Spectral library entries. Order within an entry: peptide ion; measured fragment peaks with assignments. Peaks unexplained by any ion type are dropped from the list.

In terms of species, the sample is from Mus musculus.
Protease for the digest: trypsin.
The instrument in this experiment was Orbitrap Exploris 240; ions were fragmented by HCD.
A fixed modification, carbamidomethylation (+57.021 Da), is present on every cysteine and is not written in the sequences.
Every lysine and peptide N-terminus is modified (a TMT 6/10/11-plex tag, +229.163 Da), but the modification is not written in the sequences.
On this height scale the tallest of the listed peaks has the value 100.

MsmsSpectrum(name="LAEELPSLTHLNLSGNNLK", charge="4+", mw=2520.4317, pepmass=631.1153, ms2={110.071: (47, "imm H"), 230.170: (48, "whole tag"), 342.177: (3, "int(NNL)"), 343.254: (5, "b1"), 376.275: (100, "y1"), 399.222: (5, "int(PSLT)"), 414.291: (8, "b2"), 489.359: (26, "y2"), 515.338: (3, "a3"), 536.280: (5, "int(PSLTH)"), 543.333: (21, "b3"), 586.376: (7, "y3-NH3"), 603.402: (20, "y3"), 644.380: (8, "a4"), 649.364: (4, "int(PSLTHL)"), 660.870: (8, "b10^2"), 672.376: (60, "b4"), 717.413: (4, "b11^2"), 717.914: (4, "b11^2 13C"), 757.445: (4, "y5-NH3"), 774.432: (11, "b12^2"), 774.935: (11, "b12^2 13C"), 785.459: (26, "b5"), 830.978: (3, "b13^2"), 844.474: (4, "y6-NH3"), 861.496: (4, "y6"), 1071.599: (4, "y8-NH3"), 1082.627: (4, "b8"), 1165.666: (3, "b9-H2O"), 1183.677: (7, "b9")})
ID confidence: 99%